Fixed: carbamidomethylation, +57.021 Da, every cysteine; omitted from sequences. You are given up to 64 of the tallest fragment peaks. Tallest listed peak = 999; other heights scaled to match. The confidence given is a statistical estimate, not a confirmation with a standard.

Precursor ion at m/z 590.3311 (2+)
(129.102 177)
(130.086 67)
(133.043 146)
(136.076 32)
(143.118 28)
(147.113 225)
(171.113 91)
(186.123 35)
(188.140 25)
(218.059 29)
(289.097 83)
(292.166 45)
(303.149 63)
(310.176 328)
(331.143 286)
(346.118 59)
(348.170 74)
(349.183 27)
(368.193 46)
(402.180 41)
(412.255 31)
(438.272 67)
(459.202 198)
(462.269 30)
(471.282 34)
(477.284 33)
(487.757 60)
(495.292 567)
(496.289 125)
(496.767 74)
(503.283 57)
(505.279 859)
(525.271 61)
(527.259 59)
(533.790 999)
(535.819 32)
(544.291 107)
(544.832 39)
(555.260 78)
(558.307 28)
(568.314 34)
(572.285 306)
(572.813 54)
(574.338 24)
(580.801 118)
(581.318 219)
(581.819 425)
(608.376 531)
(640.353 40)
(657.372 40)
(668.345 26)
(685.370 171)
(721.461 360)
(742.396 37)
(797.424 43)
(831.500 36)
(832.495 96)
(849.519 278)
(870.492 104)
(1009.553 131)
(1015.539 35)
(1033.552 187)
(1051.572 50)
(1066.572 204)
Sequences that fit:
#1 LGCQLLGKYK (99%)
Monoisotopic mass: 1178.6482 Da
Precursor error: -0.4 ppm
Matched intensity: 86%
Bond coverage: 9 of 9
Neutral mass: 1178.648 Da
Order not shown by the fragments: none
Fragment ions: {"147.113": "y1", "310.176": "y2", "438.272": "y3", "495.292": "y4", "608.376": "y5", "721.461": "y6", "849.519": "y7", "1009.553": "y8", "505.279": "y8(2+)", "1066.572": "y9", "533.790": "y9(2+)", "171.113": "b2", "331.143": "b3", "459.202": "b4", "572.285": "b5", "685.370": "b6", "742.396": "b7", "870.492": "b8", "1033.552": "b9", "129.102": "y1-H2O", "130.086": "y1-NH3", "292.166": "y2-H2O", "477.284": "y4-H2O", "832.495": "y7-NH3", "496.767": "y8-NH3(2+)", "525.271": "y9-NH3(2+)", "555.260": "b5-NH3", "668.345": "b6-NH3", "1015.539": "b9-H2O", "143.118": "a2", "303.149": "a3", "544.291": "a5", "657.372": "a6", "581.819": "parent-NH3(2+)", "186.123": "internal GK", "218.059": "internal GC", "289.097": "internal CQ", "346.118": "internal GCQ", "402.180": "internal CQL", "412.255": "internal QLLG", "462.269": "internal LGKY", "133.043": "immonium C(cam)", "136.076": "immonium Y"}

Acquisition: Recorded for this sample: run type: standard. The fragmentation method was HCD. No biological sample was used; the peptides were synthesised.